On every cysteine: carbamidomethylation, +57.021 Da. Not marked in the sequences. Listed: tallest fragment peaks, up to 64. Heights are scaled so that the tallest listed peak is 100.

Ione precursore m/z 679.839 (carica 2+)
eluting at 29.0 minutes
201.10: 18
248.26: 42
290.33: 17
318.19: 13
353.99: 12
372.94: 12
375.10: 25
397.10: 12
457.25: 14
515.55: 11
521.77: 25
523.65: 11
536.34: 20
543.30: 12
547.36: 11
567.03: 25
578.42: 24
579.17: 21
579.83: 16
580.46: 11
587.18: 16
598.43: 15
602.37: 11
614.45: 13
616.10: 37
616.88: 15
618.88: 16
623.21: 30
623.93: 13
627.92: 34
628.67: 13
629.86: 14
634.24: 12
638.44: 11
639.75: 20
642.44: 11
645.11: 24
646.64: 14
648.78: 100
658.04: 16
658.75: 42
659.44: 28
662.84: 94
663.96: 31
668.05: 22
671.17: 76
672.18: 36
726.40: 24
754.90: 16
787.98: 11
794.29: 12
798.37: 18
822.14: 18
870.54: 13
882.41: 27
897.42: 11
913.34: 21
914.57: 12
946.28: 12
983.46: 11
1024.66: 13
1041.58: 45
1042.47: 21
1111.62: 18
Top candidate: MWGADGKLHDTK, 0.99
Modifications: none | Formula: C59H91N17O18S | Calculated mass: 1357.6449 Da | Share of listed intensity explained: 22% | Backbone bonds with an ion: 6 of 11 | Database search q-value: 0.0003 | Residues the ladder does not order: G6-D10, T11-K12
Interpreted peaks: precursor-H2O++ (671.17); y10 (1041.58); y2 (248.26); b3 (375.10); y10 13C (1042.47); y8 (913.34); y7 (798.37); b10 (1111.62); y8++ (457.25); b2 (318.19); y11++ (614.45); b5-H2O (543.30)

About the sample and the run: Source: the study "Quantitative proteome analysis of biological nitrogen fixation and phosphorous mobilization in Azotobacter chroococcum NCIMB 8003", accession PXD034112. Experimental condition: organism: Azotobacter chroococcum; strain: NCIMB 8003; material: cells. Peptides were produced with trypsin as the protease. Run on Orbitrap Fusion, fragmented with CID. MS2 resolution: low (0.5 m/z tolerance).